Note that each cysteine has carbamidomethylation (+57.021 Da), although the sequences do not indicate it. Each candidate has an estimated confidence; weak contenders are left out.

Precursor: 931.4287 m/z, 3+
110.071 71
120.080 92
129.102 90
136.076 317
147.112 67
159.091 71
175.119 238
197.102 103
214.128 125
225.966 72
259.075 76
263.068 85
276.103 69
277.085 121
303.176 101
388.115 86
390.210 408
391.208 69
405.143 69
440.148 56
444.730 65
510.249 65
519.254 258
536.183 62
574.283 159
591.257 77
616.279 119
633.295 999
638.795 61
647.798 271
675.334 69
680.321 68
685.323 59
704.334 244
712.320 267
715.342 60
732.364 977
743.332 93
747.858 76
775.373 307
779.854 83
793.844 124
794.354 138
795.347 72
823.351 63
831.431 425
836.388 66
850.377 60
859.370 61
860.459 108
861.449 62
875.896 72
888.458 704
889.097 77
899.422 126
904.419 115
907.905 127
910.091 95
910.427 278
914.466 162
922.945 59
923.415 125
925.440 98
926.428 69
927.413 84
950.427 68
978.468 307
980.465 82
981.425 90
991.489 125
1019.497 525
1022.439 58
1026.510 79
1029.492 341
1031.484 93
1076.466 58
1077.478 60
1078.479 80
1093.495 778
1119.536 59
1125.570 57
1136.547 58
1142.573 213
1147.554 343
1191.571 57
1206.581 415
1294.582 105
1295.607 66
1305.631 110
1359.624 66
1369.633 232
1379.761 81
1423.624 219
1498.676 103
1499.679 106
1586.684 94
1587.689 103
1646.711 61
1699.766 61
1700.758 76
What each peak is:
175.119  y1 +R
303.176  y2 +Q
390.210  y3 +S
519.254  y4 +E
633.295  y5 +N
732.364  y6 +V
831.431  y7 +V
978.468  y8 +M(+15.99)
1093.495  y9 +D
1206.581  y10 +L
1369.633  y11 +Y
685.323  y11++
1498.676  y12 +E
823.351  y13++ +M(+15.99)
214.128  b2 +GR
704.334  b6
775.373  b7 +A
888.458  b8 +L
444.730  b8++
1019.497  b9 +M
510.249  b9++
1147.554  b10 +Q
574.283  b10++
1294.582  b11 +M(+15.99)
647.798  b11++
1423.624  b12 +E
712.320  b12++
1586.684  b13 +Y
793.844  b13++
1699.766  b14 +L
907.905  b15++ +D
981.425  b16++ +M(+15.99)
616.279  y5-NH3
715.342  y6-NH3
914.466  y8-CH4SO
1029.492  y9-CH4SO
1076.466  y9-NH3
1142.573  y10-CH4SO
1359.624  y22-NH3++
197.102  b2-NH3
638.795  b11-H2O++
1022.439  b17-NH3++
860.459  a8
910.091  precursor-CH4SO+++
925.440  precursor-H2O+++
259.075  internal-M(+15.99)E-H2O
263.068  internal-DM(+15.99)
276.103  internal-QM(+15.99)
277.085  internal-M(+15.99)E
405.143  internal-QM(+15.99)E
440.148  internal-M(+15.99)EY
536.183  internal-MQM(+15.99)E
675.334  internal-PTYEAL
136.076  immonium Y
910.427  precursor-CH4SO+++ 13C
1077.478  y9-NH3 13C
1078.479  y9-NH3 13C2
1499.679  y12 13C
1587.689  b13 13C
1700.758  b14 13C
Potential peptides:
1. GRPTYEALMQM(+15.99)EYLDM(+15.99)VVNESQR | 99%
Mods: oxidation on M11 and oxidation on M16
Formula: C117H186N32O41S3
Monoisotopic mass: 2791.2615 Da
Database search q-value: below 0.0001
Measured neutral mass: 2791.264 Da

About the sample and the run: The biological material was derived from Scophthalmus maximus. Conditions of this sample: material: liver lipid droplets; time: 48 hours post-injection; treatment: PBS injection (control). Proteins were cut into peptides with trypsin. For these measurements the instrument was Q Exactive HF and fragmentation was done by HCD.